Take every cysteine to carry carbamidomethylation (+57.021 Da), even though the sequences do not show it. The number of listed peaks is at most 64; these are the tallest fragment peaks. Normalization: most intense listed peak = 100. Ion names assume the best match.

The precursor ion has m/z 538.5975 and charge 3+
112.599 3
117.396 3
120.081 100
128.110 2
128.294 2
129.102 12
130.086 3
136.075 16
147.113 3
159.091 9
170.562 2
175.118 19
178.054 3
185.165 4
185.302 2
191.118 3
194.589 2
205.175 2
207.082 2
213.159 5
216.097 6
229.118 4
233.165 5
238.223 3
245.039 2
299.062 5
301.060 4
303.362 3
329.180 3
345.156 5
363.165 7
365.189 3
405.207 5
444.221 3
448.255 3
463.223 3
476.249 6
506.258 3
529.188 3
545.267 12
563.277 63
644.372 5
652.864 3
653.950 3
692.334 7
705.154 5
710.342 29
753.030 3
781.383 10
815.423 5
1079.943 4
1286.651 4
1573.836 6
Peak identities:
175.118 y1 +R
405.207 y3 +TE
506.258 y4 +T
563.277 y5 +G
710.342 y6 +F
781.383 y7 +A
363.165 b3 +FSQ
476.249 b4 +I
545.267 y5-H2O
692.334 y6-H2O
345.156 b3-H2O
448.255 a4
185.165 int(IV-CO)
213.159 int(IV)
216.097 int(SQ)
229.118 int(VE)
329.180 int(SQI)
120.081 imm F
What it could be: {"FSQIVEEAFGTTER": "99%"}
PTMs: none
Bond coverage: 8 of 13
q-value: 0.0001
Measured neutral mass: 1612.771 Da
Residues whose order the peaks leave open: F1-Q3, V5-E7, T12-E13

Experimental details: Sample from Schistosoma mansoni. Recorded for this sample: material: esophageal fragment of adult worm; time: adult, 45 days after mouse infection. The proteins underwent trypsin digestion. Instrument = Q Exactive HF.